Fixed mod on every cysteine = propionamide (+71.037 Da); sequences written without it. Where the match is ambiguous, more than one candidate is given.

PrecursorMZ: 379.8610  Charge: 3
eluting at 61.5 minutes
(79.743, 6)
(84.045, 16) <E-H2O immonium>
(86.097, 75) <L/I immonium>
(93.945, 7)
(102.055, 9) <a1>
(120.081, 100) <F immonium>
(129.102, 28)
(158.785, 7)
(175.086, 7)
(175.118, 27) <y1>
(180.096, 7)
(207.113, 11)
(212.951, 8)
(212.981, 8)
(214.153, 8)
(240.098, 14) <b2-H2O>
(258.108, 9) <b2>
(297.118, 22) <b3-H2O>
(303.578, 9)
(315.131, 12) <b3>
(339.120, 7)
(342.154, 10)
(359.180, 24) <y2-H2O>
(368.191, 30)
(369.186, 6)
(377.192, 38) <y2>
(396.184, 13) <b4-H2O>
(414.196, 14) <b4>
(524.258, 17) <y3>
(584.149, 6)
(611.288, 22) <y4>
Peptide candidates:
  EQGVLSFW(+15.99)R - 0.90
Modified residues: oxidation on W8 | Matched intensity: 71% | Backbone bonds with an ion: 7 of 8 | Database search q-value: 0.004 | Residues whose order the peaks leave open: E1-Q2

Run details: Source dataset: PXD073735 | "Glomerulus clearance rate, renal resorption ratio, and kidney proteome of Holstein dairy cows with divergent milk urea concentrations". The sample was sourced from Bos taurus. Conditions of this sample: strain: German Holstein; material: kidney cortex and medulla; medium: total mixed ration, 15% crude protein. Peptides were produced with trypsin as the protease. Measurements were performed with Q Exactive HF as the instrument.